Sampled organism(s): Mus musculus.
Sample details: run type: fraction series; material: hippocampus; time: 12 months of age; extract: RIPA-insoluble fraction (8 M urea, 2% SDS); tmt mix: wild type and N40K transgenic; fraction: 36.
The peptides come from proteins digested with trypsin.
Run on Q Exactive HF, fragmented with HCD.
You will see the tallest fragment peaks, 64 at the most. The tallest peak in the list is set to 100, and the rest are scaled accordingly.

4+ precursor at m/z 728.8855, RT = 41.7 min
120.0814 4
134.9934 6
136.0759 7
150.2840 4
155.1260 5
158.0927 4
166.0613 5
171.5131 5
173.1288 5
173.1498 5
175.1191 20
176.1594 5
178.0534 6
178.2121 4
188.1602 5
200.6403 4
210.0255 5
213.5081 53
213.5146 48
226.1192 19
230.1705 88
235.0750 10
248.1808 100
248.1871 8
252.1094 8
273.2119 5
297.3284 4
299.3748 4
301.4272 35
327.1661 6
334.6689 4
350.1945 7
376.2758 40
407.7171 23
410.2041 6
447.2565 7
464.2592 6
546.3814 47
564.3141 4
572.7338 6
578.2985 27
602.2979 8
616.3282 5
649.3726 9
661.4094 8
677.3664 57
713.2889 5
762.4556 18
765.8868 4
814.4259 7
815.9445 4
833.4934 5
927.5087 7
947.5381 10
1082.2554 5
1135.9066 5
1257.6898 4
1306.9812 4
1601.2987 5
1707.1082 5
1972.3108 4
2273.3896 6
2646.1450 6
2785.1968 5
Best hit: (+229.16)-SSSSVHLM(+15.99)EPQTTVVHNATDGIK(+229.16) [99%]
Mods: a TMT 6/10/11-plex tag on the N-terminus, oxidation on M8 and a TMT 6/10/11-plex tag on K23
Mass error: +0.5 ppm
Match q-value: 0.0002
Source protein: Calcium/calmodulin-dependent protein kinase II gamma (Camk2g, A0A286YCB8)
Precursor neutral mass: 2911.513 Da
Order taken from the database: S1-S4, M8-E9, P10-H16, G21-I22
Fragment annotation: 230.1705 tag ion, 327.1661 internal-PQT, 376.2758 y1, 407.7171 b6++, 464.2592 b7++, 546.3814 y3, 578.2985 b4, 602.2979 b9++, 649.3726 a5, 661.4094 y4, 677.3664 b5, 762.4556 y5, 814.4259 b6, 833.4934 y6, 927.5087 b7, 947.5381 y7